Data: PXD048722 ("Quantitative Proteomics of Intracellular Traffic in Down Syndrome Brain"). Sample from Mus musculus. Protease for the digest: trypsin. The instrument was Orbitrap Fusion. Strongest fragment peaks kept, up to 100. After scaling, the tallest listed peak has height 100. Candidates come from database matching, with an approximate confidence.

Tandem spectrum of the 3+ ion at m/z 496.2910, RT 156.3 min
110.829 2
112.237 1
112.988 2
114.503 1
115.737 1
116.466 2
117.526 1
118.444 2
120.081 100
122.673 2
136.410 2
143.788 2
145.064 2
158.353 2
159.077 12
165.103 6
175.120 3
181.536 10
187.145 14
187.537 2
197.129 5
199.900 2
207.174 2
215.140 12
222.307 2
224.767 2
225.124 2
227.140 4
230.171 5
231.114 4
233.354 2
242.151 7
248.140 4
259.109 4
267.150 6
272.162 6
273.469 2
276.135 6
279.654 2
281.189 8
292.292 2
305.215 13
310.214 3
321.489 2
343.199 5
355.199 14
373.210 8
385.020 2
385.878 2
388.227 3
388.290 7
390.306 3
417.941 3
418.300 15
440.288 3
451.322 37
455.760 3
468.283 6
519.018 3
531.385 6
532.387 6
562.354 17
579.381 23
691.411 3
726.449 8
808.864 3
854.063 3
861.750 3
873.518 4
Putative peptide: SALTIQFFQK(tmtpro)
Estimated confidence: near certain, 99%
Alternatives: none
Chemical formula: C64[13C]7H112N14[15N]2O18; Share of listed intensity explained: 65%; From protein: Ras-related protein M-Ras (Mras, O08989); Protein positions: 27-36; Protein's organism: Mus musculus
What each peak is:
120.081,imm(F)
159.077,b(2)
187.145,internal-LT-28
197.129,internal-LT-18
215.140,internal-LT
242.151,internal-IQ
248.140,internal-QF-28
272.162,b(3)
276.135,internal-QF
305.215,tag ion
343.199,internal-TIQ
355.199,b(4)-18
373.210,b(4)
451.322,y(1)
468.283,b(5)-18
562.354,y(2)-17
579.381,y(2)
691.411,y(9)-18^2
726.449,y(3)
873.518,y(4)